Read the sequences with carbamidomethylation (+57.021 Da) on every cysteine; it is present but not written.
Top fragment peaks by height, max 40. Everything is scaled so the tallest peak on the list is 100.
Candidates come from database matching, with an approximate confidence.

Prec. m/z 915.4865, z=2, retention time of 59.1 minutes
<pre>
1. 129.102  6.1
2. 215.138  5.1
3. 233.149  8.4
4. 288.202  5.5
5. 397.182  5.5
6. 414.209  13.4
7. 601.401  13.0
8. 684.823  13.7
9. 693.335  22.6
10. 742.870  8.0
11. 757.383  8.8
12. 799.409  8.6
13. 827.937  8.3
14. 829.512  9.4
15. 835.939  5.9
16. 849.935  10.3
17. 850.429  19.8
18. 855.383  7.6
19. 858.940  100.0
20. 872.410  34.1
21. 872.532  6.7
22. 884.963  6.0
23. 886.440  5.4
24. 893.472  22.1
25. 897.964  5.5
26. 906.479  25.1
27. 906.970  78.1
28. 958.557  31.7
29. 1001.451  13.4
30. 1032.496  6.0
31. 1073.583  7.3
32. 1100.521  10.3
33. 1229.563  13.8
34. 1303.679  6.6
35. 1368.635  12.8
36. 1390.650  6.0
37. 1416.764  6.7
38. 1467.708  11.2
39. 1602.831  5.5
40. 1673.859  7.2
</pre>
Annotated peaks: {"233.149": "y2", "601.401": "y5", "829.512": "y7", "958.557": "y8", "1073.583": "y9", "1303.679": "y11", "1416.764": "y12", "1602.831": "y14", "1673.859": "y15", "414.209": "b4", "757.383": "b7", "872.410": "b8", "1001.451": "b9", "1100.521": "b10", "1229.563": "b11", "693.335": "b12(2+)", "742.870": "b13(2+)", "799.409": "b14(2+)", "849.935": "b15(2+)", "215.138": "y2-18", "397.182": "b4-17", "855.383": "b8-17", "1368.635": "b12-17", "684.823": "b12-17(2+)", "1467.708": "b13-17", "906.479": "parent-18(2+)", "906.970": "parent-17(2+)", "850.429": "b15(2+)+i"}
Possible sequences: {"RAGELTEDEVERVITI": 0.99}
Modifications: none
Formula: C77H132N22O29
Calculated mass: 1828.9531 Da
Matched intensity: 69%
Backbone bonds with an ion: 13 of 15
Protein match: Small ribosomal subunit protein uS13 (RPS18, P62269)
Neutral mass: 1828.958 Da
Residues the ladder does not order: G3-E4, T6-E7

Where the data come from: The material is from Homo sapiens. Recorded for this sample: clinical group: histologically normal; time: fetal; material: ovary; extract: basic reversed-phase peptide fractionation; method: basic reversed-phase fractionation, LTQ Orbitrap Elite; fraction: 15. Frag. method: HCD.